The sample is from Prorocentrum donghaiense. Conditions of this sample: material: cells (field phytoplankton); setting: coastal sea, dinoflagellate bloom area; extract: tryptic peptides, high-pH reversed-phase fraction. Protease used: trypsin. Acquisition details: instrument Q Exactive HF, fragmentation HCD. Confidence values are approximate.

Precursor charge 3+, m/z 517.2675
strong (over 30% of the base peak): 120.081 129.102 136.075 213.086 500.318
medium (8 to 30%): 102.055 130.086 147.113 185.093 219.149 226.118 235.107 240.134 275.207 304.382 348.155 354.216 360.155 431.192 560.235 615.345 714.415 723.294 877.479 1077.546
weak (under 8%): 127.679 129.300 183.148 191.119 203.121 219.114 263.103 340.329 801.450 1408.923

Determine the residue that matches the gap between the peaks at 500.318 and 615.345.
The gap is 115.027, which matches aspartate (D), residue mass 115.027.

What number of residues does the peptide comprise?
Its length is 13 residues.

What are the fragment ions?
E immonium (102.055) | F immonium (120.081) | y1-H2O (129.102) | y1-NH3 (130.086) | Y immonium (136.075) | y1 (147.113) | a2 (183.148) | PD-CO internal (185.093) | FA-CO internal (191.119) | PD internal (213.086) | FA internal (219.114) | PQ internal (226.118) | DF-CO internal (235.107) | DF internal (263.103) | y2 (275.207) | FAE internal (348.155) | PQK internal (354.216) | PDF internal (360.155) | PDFA internal (431.192) | y4 (500.318) | PDFAE internal (560.235) | y5 (615.345) | y6 (714.415) | PDFAEY internal (723.294) | y7 (877.479) | y9 (1077.546)

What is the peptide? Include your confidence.
LPDFAEYVDPQKK (secure)

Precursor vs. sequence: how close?
Calc. m/z 517.2681, error -1.1 ppm.

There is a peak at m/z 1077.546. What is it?
The peak at m/z 1077.546 is assigned to y9, which represents the last 9 residues (AEYVDPQKK), charge 1+.

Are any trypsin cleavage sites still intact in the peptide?
The sequence shows 1: after K12.